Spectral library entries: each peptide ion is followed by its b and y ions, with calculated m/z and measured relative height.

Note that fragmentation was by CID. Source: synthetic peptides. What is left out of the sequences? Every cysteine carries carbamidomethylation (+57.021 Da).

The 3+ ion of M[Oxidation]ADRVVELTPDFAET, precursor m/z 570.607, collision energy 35
```text
MZ:219.080, i:2, annotation:b2
MZ:249.108, i:2, annotation:y2
MZ:295.142, i:2, annotation:b5²⁺
MZ:320.145, i:2, annotation:y3
MZ:334.107, i:2, annotation:b3
MZ:409.197, i:10, annotation:b7²⁺
MZ:465.739, i:25, annotation:b8²⁺
MZ:467.214, i:6, annotation:y4
MZ:516.263, i:100, annotation:b9²⁺
MZ:564.790, i:1, annotation:b10²⁺
MZ:582.241, i:1, annotation:y5
MZ:589.276, i:5, annotation:b5
MZ:622.303, i:2, annotation:b11²⁺
MZ:679.293, i:11, annotation:y6
MZ:688.345, i:4, annotation:b6
MZ:695.837, i:7, annotation:b12²⁺
MZ:731.356, i:40, annotation:b13²⁺
MZ:746.370, i:13, annotation:y13²⁺
MZ:780.341, i:5, annotation:y7
MZ:781.888, i:64, annotation:y14²⁺
MZ:795.877, i:61, annotation:b14²⁺
MZ:817.387, i:8, annotation:b7
MZ:893.425, i:3, annotation:y8
MZ:930.471, i:6, annotation:b8
MZ:1022.468, i:3, annotation:y9
MZ:1031.519, i:5, annotation:b9
```

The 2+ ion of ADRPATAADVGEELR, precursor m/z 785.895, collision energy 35
```text
MZ:288.203, i:13, annotation:y2
MZ:342.177, i:1, annotation:b7²⁺
MZ:343.172, i:11, annotation:b3
MZ:409.206, i:1, annotation:y7²⁺
MZ:417.246, i:5, annotation:y3
MZ:435.209, i:1, annotation:b9²⁺
MZ:440.225, i:1, annotation:b4
MZ:480.243, i:1, annotation:y9²⁺
MZ:484.743, i:1, annotation:b10²⁺
MZ:511.262, i:1, annotation:b5
MZ:513.254, i:1, annotation:b11²⁺
MZ:546.288, i:1, annotation:y4
MZ:566.286, i:1, annotation:y11²⁺
MZ:603.310, i:3, annotation:y5
MZ:612.310, i:1, annotation:b6
MZ:614.812, i:1, annotation:y12²⁺
MZ:642.297, i:1, annotation:b13²⁺
MZ:683.347, i:15, annotation:b7
MZ:692.863, i:100, annotation:y13²⁺
MZ:702.378, i:87, annotation:y6
MZ:750.376, i:1, annotation:y14²⁺
MZ:754.384, i:3, annotation:b8
MZ:817.405, i:4, annotation:y7
MZ:869.411, i:76, annotation:b9
MZ:888.442, i:4, annotation:y8
MZ:959.479, i:5, annotation:y9
MZ:968.480, i:6, annotation:b10
MZ:1025.501, i:2, annotation:b11
MZ:1060.527, i:5, annotation:y10
MZ:1131.564, i:2, annotation:y11
MZ:1154.544, i:10, annotation:b12
MZ:1228.617, i:35, annotation:y12
MZ:1283.586, i:20, annotation:b13
MZ:1396.670, i:5, annotation:b14
```

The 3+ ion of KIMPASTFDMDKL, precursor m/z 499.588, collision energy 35
```text
MZ:187.117, i:1, annotation:b3²⁺
MZ:188.116, i:1, annotation:y3²⁺
MZ:242.186, i:1, annotation:b2
MZ:253.636, i:1, annotation:y4²⁺
MZ:260.197, i:1, annotation:y2
MZ:271.162, i:1, annotation:b5²⁺
MZ:311.149, i:1, annotation:y5²⁺
MZ:365.202, i:1, annotation:b7²⁺
MZ:373.227, i:4, annotation:b3
MZ:375.224, i:1, annotation:y3
MZ:384.683, i:3, annotation:y6²⁺
MZ:435.207, i:4, annotation:y7²⁺
MZ:438.736, i:4, annotation:b8²⁺
MZ:470.280, i:2, annotation:b4
MZ:478.723, i:3, annotation:y8²⁺
MZ:506.264, i:3, annotation:y4
MZ:514.242, i:1, annotation:y9²⁺
MZ:541.317, i:2, annotation:b5
MZ:561.770, i:3, annotation:b10²⁺
MZ:562.768, i:5, annotation:y10²⁺
MZ:619.283, i:5, annotation:b11²⁺
MZ:621.291, i:10, annotation:y5
MZ:628.289, i:4, annotation:y11²⁺
MZ:628.349, i:4, annotation:b6
MZ:683.331, i:100, annotation:b12²⁺
MZ:729.396, i:2, annotation:b7
MZ:768.360, i:3, annotation:y6
MZ:869.407, i:1, annotation:y7
MZ:876.465, i:1, annotation:b8
MZ:956.439, i:1, annotation:y8
MZ:991.492, i:1, annotation:b9
MZ:1027.476, i:1, annotation:y9
MZ:1122.532, i:1, annotation:b10
MZ:1124.529, i:1, annotation:y10
MZ:1237.559, i:1, annotation:b11
MZ:1255.570, i:1, annotation:y11
```

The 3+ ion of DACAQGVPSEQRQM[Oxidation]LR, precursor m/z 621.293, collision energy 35
```text
MZ:175.119, i:1, annotation:y1
MZ:187.071, i:1, annotation:b2
MZ:218.123, i:1, annotation:y3²⁺
MZ:282.152, i:1, annotation:y4²⁺
MZ:288.203, i:1, annotation:y2
MZ:347.102, i:13, annotation:b3
MZ:360.203, i:2, annotation:y5²⁺
MZ:418.139, i:8, annotation:b4
MZ:424.232, i:2, annotation:y6²⁺
MZ:435.238, i:1, annotation:y3
MZ:488.753, i:1, annotation:y7²⁺
MZ:532.269, i:2, annotation:y8²⁺
MZ:546.198, i:11, annotation:b5
MZ:563.297, i:1, annotation:y4
MZ:580.796, i:100, annotation:y9²⁺
MZ:603.219, i:4, annotation:b6
MZ:630.330, i:12, annotation:y10²⁺
MZ:650.291, i:1, annotation:b12²⁺
MZ:658.841, i:57, annotation:y11²⁺
MZ:702.288, i:17, annotation:b7
MZ:714.320, i:6, annotation:b13²⁺
MZ:719.398, i:1, annotation:y5
MZ:722.870, i:33, annotation:y12²⁺
MZ:758.388, i:80, annotation:y13²⁺
MZ:799.340, i:1, annotation:b8
MZ:838.404, i:23, annotation:y14²⁺
MZ:844.380, i:1, annotation:b15²⁺
MZ:847.457, i:1, annotation:y6
MZ:886.372, i:1, annotation:b9
MZ:976.499, i:1, annotation:y7
MZ:1015.415, i:1, annotation:b10
MZ:1143.474, i:1, annotation:b11
MZ:1160.584, i:1, annotation:y9
```

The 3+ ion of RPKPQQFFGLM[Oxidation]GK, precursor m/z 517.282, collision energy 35
```text
MZ:147.113, i:1, annotation:y1
MZ:176.088, i:1, annotation:y3²⁺
MZ:204.134, i:13, annotation:y2
MZ:240.158, i:1, annotation:b4²⁺
MZ:254.161, i:65, annotation:b2
MZ:261.141, i:1, annotation:y5²⁺
MZ:304.187, i:6, annotation:b5²⁺
MZ:334.675, i:6, annotation:y6²⁺
MZ:351.170, i:28, annotation:y3
MZ:368.217, i:11, annotation:b6²⁺
MZ:382.256, i:20, annotation:b3
MZ:408.210, i:3, annotation:y7²⁺
MZ:441.751, i:53, annotation:b7²⁺
MZ:464.254, i:10, annotation:y4
MZ:472.239, i:1, annotation:y8²⁺
MZ:479.309, i:2, annotation:b4
MZ:515.285, i:1, annotation:b8²⁺
MZ:521.275, i:17, annotation:y5
MZ:536.268, i:3, annotation:y9²⁺
MZ:543.796, i:14, annotation:b9²⁺
MZ:584.795, i:30, annotation:y10²⁺
MZ:600.338, i:44, annotation:b10²⁺
MZ:607.367, i:23, annotation:b5
MZ:648.842, i:28, annotation:y11²⁺
MZ:668.344, i:100, annotation:y6
MZ:697.368, i:22, annotation:y12²⁺
MZ:735.426, i:9, annotation:b6
MZ:815.412, i:59, annotation:y7
MZ:882.494, i:4, annotation:b7
MZ:943.471, i:15, annotation:y8
MZ:1029.563, i:3, annotation:b8
MZ:1071.529, i:1, annotation:y9
MZ:1086.584, i:1, annotation:b9
MZ:1168.582, i:4, annotation:y10
MZ:1199.668, i:1, annotation:b10
```

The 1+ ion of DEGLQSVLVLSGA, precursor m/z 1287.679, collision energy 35
```text
MZ:415.182, i:1, annotation:b4
MZ:446.261, i:1, annotation:y5
MZ:543.241, i:4, annotation:b5
MZ:559.345, i:3, annotation:y6
MZ:630.273, i:2, annotation:b6
MZ:658.413, i:1, annotation:y7
MZ:729.341, i:11, annotation:b7
MZ:745.445, i:2, annotation:y8
MZ:842.425, i:26, annotation:b8
MZ:873.504, i:2, annotation:y9
MZ:941.494, i:81, annotation:b9
MZ:986.588, i:1, annotation:y10
MZ:1043.609, i:1, annotation:y11
MZ:1054.578, i:100, annotation:b10
MZ:1141.610, i:87, annotation:b11
MZ:1172.652, i:5, annotation:y12
MZ:1198.631, i:26, annotation:b12
```

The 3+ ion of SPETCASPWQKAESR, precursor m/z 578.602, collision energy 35
```text
MZ:175.119, i:2, annotation:y1
MZ:185.092, i:7, annotation:b2
MZ:262.151, i:23, annotation:y2
MZ:295.666, i:14, annotation:y5²⁺
MZ:314.135, i:11, annotation:b3
MZ:359.696, i:4, annotation:y6²⁺
MZ:391.194, i:5, annotation:y3
MZ:415.182, i:10, annotation:b4
MZ:452.735, i:2, annotation:y7²⁺
MZ:462.231, i:20, annotation:y4
MZ:501.262, i:54, annotation:y8²⁺
MZ:544.778, i:44, annotation:y9²⁺
MZ:575.213, i:1, annotation:b5
MZ:580.296, i:1, annotation:y10²⁺
MZ:590.326, i:11, annotation:y5
MZ:646.250, i:7, annotation:b6
MZ:660.312, i:39, annotation:y11²⁺
MZ:672.306, i:5, annotation:b12²⁺
MZ:710.836, i:100, annotation:y12²⁺
MZ:718.384, i:10, annotation:y6
MZ:733.282, i:8, annotation:b7
MZ:736.827, i:15, annotation:b13²⁺
MZ:775.357, i:87, annotation:y13²⁺
MZ:780.343, i:4, annotation:b14²⁺
MZ:823.883, i:4, annotation:y14²⁺
MZ:830.335, i:2, annotation:b8
MZ:904.464, i:1, annotation:y7
MZ:1001.516, i:3, annotation:y8
MZ:1016.414, i:1, annotation:b9
MZ:1088.548, i:1, annotation:y9
MZ:1144.473, i:3, annotation:b10
MZ:1159.585, i:1, annotation:y10
```

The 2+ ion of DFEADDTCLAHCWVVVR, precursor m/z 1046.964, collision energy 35
```text
MZ:373.256, i:15, annotation:y3
MZ:392.145, i:2, annotation:b3
MZ:463.182, i:7, annotation:b4
MZ:472.324, i:7, annotation:y4
MZ:570.311, i:7, annotation:y9²⁺
MZ:578.209, i:8, annotation:b5
MZ:638.251, i:1, annotation:b11²⁺
MZ:650.326, i:7, annotation:y10²⁺
MZ:658.404, i:29, annotation:y5
MZ:693.236, i:12, annotation:b6
MZ:700.850, i:15, annotation:y11²⁺
MZ:718.266, i:6, annotation:b12²⁺
MZ:758.363, i:47, annotation:y12²⁺
MZ:794.284, i:4, annotation:b7
MZ:811.306, i:11, annotation:b13²⁺
MZ:818.434, i:68, annotation:y6
MZ:851.395, i:37, annotation:y14²⁺
MZ:910.374, i:7, annotation:b15²⁺
MZ:915.917, i:37, annotation:y15²⁺
MZ:954.315, i:8, annotation:b8
MZ:955.493, i:100, annotation:y7
MZ:989.451, i:62, annotation:y16²⁺
MZ:1026.530, i:59, annotation:y8
MZ:1138.436, i:12, annotation:b10
MZ:1139.614, i:26, annotation:y9
MZ:1275.495, i:22, annotation:b11
MZ:1299.645, i:31, annotation:y10
MZ:1400.693, i:18, annotation:y11
MZ:1435.525, i:10, annotation:b12
MZ:1515.719, i:12, annotation:y12
MZ:1621.605, i:9, annotation:b13
MZ:1630.746, i:7, annotation:y13
MZ:1701.784, i:1, annotation:y14
MZ:1720.673, i:12, annotation:b14
MZ:1819.741, i:11, annotation:b15
MZ:1918.810, i:20, annotation:b16
```

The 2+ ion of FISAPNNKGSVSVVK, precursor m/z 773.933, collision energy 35
```text
MZ:246.181, i:8, annotation:y2
MZ:261.160, i:10, annotation:b2
MZ:338.205, i:1, annotation:y7²⁺
MZ:345.250, i:2, annotation:y3
MZ:348.192, i:7, annotation:b3
MZ:402.253, i:3, annotation:y8²⁺
MZ:419.229, i:3, annotation:b4
MZ:432.282, i:8, annotation:y4
MZ:465.246, i:2, annotation:b9²⁺
MZ:508.762, i:1, annotation:b10²⁺
MZ:516.282, i:4, annotation:b5
MZ:516.296, i:4, annotation:y10²⁺
MZ:531.350, i:3, annotation:y5
MZ:558.296, i:3, annotation:b11²⁺
MZ:564.822, i:74, annotation:y11²⁺
MZ:600.341, i:24, annotation:y12²⁺
MZ:601.812, i:3, annotation:b12²⁺
MZ:618.382, i:6, annotation:y6
MZ:630.325, i:2, annotation:b6
MZ:643.857, i:60, annotation:y13²⁺
MZ:651.346, i:5, annotation:b13²⁺
MZ:675.404, i:24, annotation:y7
MZ:700.399, i:10, annotation:y14²⁺
MZ:700.880, i:10, annotation:b14²⁺
MZ:744.367, i:4, annotation:b7
MZ:803.499, i:6, annotation:y8
MZ:872.462, i:4, annotation:b8
MZ:917.541, i:7, annotation:y9
MZ:929.484, i:3, annotation:b9
MZ:1016.516, i:6, annotation:b10
MZ:1031.584, i:4, annotation:y10
MZ:1115.584, i:8, annotation:b11
MZ:1128.637, i:100, annotation:y11
MZ:1199.674, i:7, annotation:y12
MZ:1202.616, i:5, annotation:b12
MZ:1286.706, i:28, annotation:y13
MZ:1301.685, i:16, annotation:b13
MZ:1399.790, i:1, annotation:y14
MZ:1400.753, i:11, annotation:b14
```

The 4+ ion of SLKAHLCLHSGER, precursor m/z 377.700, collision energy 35
```text
MZ:152.584, i:2, annotation:y2²⁺
MZ:165.113, i:1, annotation:b3²⁺
MZ:175.119, i:16, annotation:y1
MZ:181.095, i:1, annotation:y3²⁺
MZ:201.123, i:18, annotation:b2
MZ:217.471, i:9, annotation:b6³⁺
MZ:224.611, i:6, annotation:y4²⁺
MZ:233.458, i:2, annotation:y6³⁺
MZ:269.161, i:15, annotation:b5²⁺
MZ:270.815, i:2, annotation:b7³⁺
MZ:293.141, i:17, annotation:y5²⁺
MZ:304.162, i:16, annotation:y2
MZ:308.509, i:1, annotation:b8³⁺
MZ:324.496, i:11, annotation:y8³⁺
MZ:325.703, i:5, annotation:b6²⁺
MZ:329.218, i:5, annotation:b3
MZ:354.196, i:27, annotation:b9³⁺
MZ:361.183, i:25, annotation:y3
MZ:370.182, i:11, annotation:y9³⁺
MZ:383.206, i:2, annotation:b10³⁺
MZ:393.861, i:8, annotation:y10³⁺
MZ:400.255, i:4, annotation:b4
MZ:402.213, i:2, annotation:b11³⁺
MZ:405.718, i:2, annotation:b7²⁺
MZ:429.698, i:21, annotation:y7²⁺
MZ:436.559, i:100, annotation:y11³⁺
MZ:445.228, i:6, annotation:b12³⁺
MZ:448.215, i:27, annotation:y4
MZ:462.260, i:5, annotation:b8²⁺
MZ:474.254, i:22, annotation:y12³⁺
MZ:486.240, i:21, annotation:y8²⁺
MZ:530.790, i:9, annotation:b9²⁺
MZ:537.314, i:14, annotation:b5
MZ:554.769, i:10, annotation:y9²⁺
MZ:574.306, i:1, annotation:b10²⁺
MZ:585.274, i:5, annotation:y5
MZ:590.288, i:5, annotation:y10²⁺
MZ:650.398, i:1, annotation:b6
MZ:654.336, i:1, annotation:y11²⁺
MZ:667.338, i:1, annotation:b12²⁺
MZ:698.358, i:3, annotation:y6
MZ:810.429, i:1, annotation:b7
MZ:858.389, i:1, annotation:y7
MZ:923.513, i:1, annotation:b8
```

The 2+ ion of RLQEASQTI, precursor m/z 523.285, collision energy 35
```text
MZ:233.150, i:16, annotation:y2
MZ:270.192, i:1, annotation:b2
MZ:343.185, i:3, annotation:b6²⁺
MZ:361.208, i:5, annotation:y3
MZ:398.251, i:8, annotation:b3
MZ:407.214, i:2, annotation:b7²⁺
MZ:448.240, i:26, annotation:y4
MZ:457.738, i:100, annotation:b8²⁺
MZ:527.294, i:1, annotation:b4
MZ:598.331, i:19, annotation:b5
MZ:648.320, i:4, annotation:y6
MZ:685.363, i:11, annotation:b6
MZ:776.378, i:1, annotation:y7
MZ:813.421, i:34, annotation:b7
MZ:914.469, i:10, annotation:b8
```

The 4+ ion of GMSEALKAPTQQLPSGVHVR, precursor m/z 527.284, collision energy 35
```text
MZ:175.119, i:1, annotation:y1
MZ:189.069, i:5, annotation:b2
MZ:189.784, i:1, annotation:y5³⁺
MZ:206.127, i:1, annotation:y3²⁺
MZ:251.145, i:1, annotation:y7³⁺
MZ:255.661, i:1, annotation:y4²⁺
MZ:274.187, i:1, annotation:y2
MZ:276.101, i:3, annotation:b3
MZ:284.172, i:1, annotation:y5²⁺
MZ:288.840, i:1, annotation:y8³⁺
MZ:327.688, i:1, annotation:y6²⁺
MZ:359.184, i:1, annotation:b7²⁺
MZ:374.212, i:1, annotation:y10³⁺
MZ:376.214, i:8, annotation:y7²⁺
MZ:394.702, i:1, annotation:b8²⁺
MZ:405.144, i:4, annotation:b4
MZ:411.246, i:2, annotation:y3
MZ:432.756, i:6, annotation:y8²⁺
MZ:440.246, i:7, annotation:y12³⁺
MZ:443.229, i:1, annotation:b9²⁺
MZ:463.925, i:9, annotation:y13³⁺
MZ:476.181, i:100, annotation:b5
MZ:506.623, i:37, annotation:y14³⁺
MZ:510.315, i:4, annotation:y4
MZ:544.318, i:38, annotation:y15³⁺
MZ:557.782, i:2, annotation:b11²⁺
MZ:560.815, i:4, annotation:y10²⁺
MZ:567.336, i:1, annotation:y5
MZ:567.997, i:60, annotation:y16³⁺
MZ:589.265, i:5, annotation:b6
MZ:611.011, i:23, annotation:y17³⁺
MZ:611.339, i:23, annotation:y11²⁺
MZ:611.649, i:23, annotation:b18³⁺
MZ:621.811, i:2, annotation:b12²⁺
MZ:640.022, i:89, annotation:y18³⁺
MZ:654.368, i:2, annotation:y6
MZ:659.865, i:5, annotation:y12²⁺
MZ:678.353, i:2, annotation:b13²⁺
MZ:695.383, i:2, annotation:y13²⁺
MZ:717.360, i:2, annotation:b7
MZ:751.421, i:8, annotation:y7
MZ:770.395, i:1, annotation:b15²⁺
MZ:788.397, i:1, annotation:b8
MZ:798.906, i:1, annotation:b16²⁺
MZ:851.492, i:1, annotation:y16²⁺
MZ:864.505, i:1, annotation:y8
MZ:885.450, i:1, annotation:b9
MZ:916.013, i:1, annotation:y17²⁺
MZ:986.498, i:1, annotation:b10
MZ:992.564, i:1, annotation:y9
MZ:1114.556, i:1, annotation:b11
```